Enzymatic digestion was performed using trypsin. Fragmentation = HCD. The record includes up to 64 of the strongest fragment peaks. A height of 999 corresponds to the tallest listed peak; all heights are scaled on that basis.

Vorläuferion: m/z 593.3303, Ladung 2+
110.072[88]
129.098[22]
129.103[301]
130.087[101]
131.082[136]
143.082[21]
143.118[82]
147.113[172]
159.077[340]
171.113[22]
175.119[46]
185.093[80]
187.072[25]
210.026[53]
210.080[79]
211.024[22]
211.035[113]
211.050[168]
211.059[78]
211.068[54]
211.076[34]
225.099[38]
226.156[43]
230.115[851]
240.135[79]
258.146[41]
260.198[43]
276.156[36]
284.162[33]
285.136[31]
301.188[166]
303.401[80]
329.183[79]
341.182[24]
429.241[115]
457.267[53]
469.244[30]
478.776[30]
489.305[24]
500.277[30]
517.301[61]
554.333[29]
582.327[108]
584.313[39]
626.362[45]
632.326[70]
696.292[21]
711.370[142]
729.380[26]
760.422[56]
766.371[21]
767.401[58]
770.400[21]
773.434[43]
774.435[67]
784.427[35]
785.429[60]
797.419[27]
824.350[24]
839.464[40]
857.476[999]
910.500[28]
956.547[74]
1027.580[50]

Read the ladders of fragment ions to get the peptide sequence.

The neutral mass is 1184.646 Da for the 2+ precursor at m/z 593.3303.

y ladder from the C-terminus, baseline water + proton = 19.018:
y1 147.113: +128.095 = K
y2 276.156: +129.043 = E
y4 517.301: +241.145 = maybe L/I + Q; order not shown
y5 632.326: +115.025 = D
y6 760.422: +128.096 = K
y7 857.476: +97.054 = P
y8 956.547: +99.071 = V
y9 1027.580: +71.033 = A
Step from the final y ion to the whole peptide (MH+): 158.07 = maybe A + S, or G + T; order not shown

b series | from N-terminus | start H+ (1.007):
b2 159.077: +158.070 = maybe A + S, or G + T; order not shown
b3 230.115: +71.038 = A
b4 329.183: +99.068 = V
b6 554.333: +225.150 = maybe K + P; order not shown
b8 797.419: +243.086 = maybe D + Q, or E + N, or G + W; order not shown
b9 910.500: +113.081 = L/I
Taking water and the last b ion from MH+ leaves 257.14 = maybe E + K, or R + T; order not shown

The complement of y 517.301 lies 128.06 from b 797.419: Q

Together the steps give {158.070}AVPKDQLEK, with each open stretch written as its mass. Mass does not tell L from I, so L stands for either.

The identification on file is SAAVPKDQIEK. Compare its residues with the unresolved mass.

SA weighs 158.069, for the gap of 158.070.
Peptide mass: 1184.640 Da (calculated).

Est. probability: 0.99
Ions assigned:
129.103,y1-H2O
130.087,y1-NH3
131.082,a2
143.082,internal AA
143.118,internal AV-CO
147.113,y1
159.077,b2
171.113,internal AV
226.156,internal PK
230.115,b3
258.146,y2-H2O
276.156,y2
301.188,a4
329.183,b4
341.182,internal PKD
429.241,y7++
469.244,internal PKDQ
478.776,y8++
500.277,y4-NH3
517.301,y4
554.333,b6
582.327,internal PKDQI
632.326,y5
711.370,internal PKDQIE
760.422,y6
797.419,b8
839.464,y7-H2O
857.476,y7
910.500,b9
956.547,y8
1027.580,y9